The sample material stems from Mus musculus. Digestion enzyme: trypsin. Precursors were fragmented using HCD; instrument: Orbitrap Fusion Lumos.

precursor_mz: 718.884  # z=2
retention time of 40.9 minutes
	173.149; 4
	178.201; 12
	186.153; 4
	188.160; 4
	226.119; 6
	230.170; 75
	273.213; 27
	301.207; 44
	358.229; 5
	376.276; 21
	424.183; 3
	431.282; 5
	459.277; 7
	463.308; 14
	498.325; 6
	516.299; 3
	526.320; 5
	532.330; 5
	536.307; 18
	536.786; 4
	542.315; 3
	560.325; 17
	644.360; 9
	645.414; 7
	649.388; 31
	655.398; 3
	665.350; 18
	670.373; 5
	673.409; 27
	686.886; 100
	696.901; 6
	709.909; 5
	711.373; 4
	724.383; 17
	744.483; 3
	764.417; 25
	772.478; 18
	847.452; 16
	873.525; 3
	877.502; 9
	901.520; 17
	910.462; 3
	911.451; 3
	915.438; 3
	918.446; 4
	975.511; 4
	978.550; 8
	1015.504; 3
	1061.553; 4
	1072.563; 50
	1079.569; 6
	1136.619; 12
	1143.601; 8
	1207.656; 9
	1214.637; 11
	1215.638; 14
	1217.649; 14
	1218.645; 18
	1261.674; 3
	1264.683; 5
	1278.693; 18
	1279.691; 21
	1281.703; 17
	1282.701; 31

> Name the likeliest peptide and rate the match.
[TMT6plex]-APQM[Oxidation]DWSK[TMT6plex]
Est. probability: 99%

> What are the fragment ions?
mz,ion
686.886,precursor-CH4SO++
230.170,tag ion
1072.563,y7-CH4SO
301.207,b1
649.388,y3
273.213,a1
764.417,y4
376.276,y1
724.383,b5-CH4SO
847.452,y5-CH4SO
463.308,y2
498.325,a3
526.320,b3
975.511,y6-CH4SO
910.462,b6-CH4SO
911.451,y5
Probable co-eluting peptide: [TMT6plex]-AGTTLVEC[Carbamidomethyl]K[TMT6plex]/2 at m/z 718.91, with b2 358.229, b3 459.277, y2 536.307, b4 560.325, y3 665.350, b5 673.409, b6 772.478, y5 877.502, b7 901.520, y6 978.550, b8 1061.553, y8 1136.619